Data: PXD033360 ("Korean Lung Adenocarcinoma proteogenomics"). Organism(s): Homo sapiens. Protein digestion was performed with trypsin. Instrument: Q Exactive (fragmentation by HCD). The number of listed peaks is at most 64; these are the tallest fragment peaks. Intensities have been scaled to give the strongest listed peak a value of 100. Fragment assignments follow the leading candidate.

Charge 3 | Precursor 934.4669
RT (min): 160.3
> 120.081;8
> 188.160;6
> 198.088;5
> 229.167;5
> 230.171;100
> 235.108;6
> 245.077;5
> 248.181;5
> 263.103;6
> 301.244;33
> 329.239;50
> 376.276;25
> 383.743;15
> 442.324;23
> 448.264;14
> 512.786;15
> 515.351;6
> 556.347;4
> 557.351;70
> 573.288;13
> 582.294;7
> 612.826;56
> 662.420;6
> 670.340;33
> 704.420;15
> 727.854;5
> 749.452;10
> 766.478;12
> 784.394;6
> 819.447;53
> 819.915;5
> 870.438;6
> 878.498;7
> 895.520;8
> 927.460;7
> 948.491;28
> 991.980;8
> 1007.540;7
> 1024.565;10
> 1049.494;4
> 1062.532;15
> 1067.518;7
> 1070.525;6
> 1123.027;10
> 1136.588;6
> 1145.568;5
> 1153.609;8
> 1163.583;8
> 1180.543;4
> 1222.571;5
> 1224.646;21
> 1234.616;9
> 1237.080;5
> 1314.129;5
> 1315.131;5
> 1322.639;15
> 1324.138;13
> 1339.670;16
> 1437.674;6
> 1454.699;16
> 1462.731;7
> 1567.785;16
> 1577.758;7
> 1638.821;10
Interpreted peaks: 230.171 (cleaved tag) | 557.351 (b3+) | 612.826 (y8++) | 819.447 (b5+) | 329.239 (b1+) | 301.244 (a1+) | 670.340 (y9++) | 948.491 (b6+) | 376.276 (y1+) | 442.324 (b2+) | 1224.646 (y8+) | 1339.670 (y9+) | 1567.785 (y11+) | 1454.699 (y10+) | 512.786 (y6++) | 1062.532 (b7+) | 383.743 (y4++) | 704.420 (b4+) | 1322.639 (y9-NH3+) | 448.264 (y5++) | 766.478 (y4+) | 749.452 (y4-NH3+) | 1123.027 (y17++) | 1638.821 (y12+) | 1024.565 (y6+) | 1234.616 (b9+) | 991.980 (y15++) | 120.081 (imm. F) | 1163.583 (b8+) | 1153.609 (y7+) | 895.520 (y5+) | 1462.731 (b11+) | 927.460 (y14++) | 1577.758 (b12+) | 878.498 (y5-NH3+) | 1007.540 (y6-NH3+) | 235.108 (int(SF)) | 1437.674 (y10-NH3+) | 784.394 (y11++) | 870.438 (y13++) | 515.351 (y2-NH3+) | 1136.588 (y7-NH3+) | 662.420 (y3-NH3+) | 263.103 (int(DF)) | 245.077 (int(DE)) | 727.854 (y10++) | 819.915 (y12++) | 1145.568 (b8-H2O+) | 1237.080 (y19++) | 1049.494 (y16++) | 1180.543 (y18++)
Likeliest peptide: [+229.1629]-VIDFDENTALDDAEEESFRK[+229.1629] 99%
Modifications: a TMT 6/10/11-plex tag on the N-terminus and a TMT 6/10/11-plex tag on K20
Formula: C116[13C]8H191N27[15N]2O44
Calculated mass: 2800.3809 Da
Precursor error: -0.7 ppm
Bonds covered: 17 of 19
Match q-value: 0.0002
Protein match: Reticulocalbin-2 (RCN2, Q14257)
Taxon: Homo sapiens
Order not fixed by the main ion series: S17-R19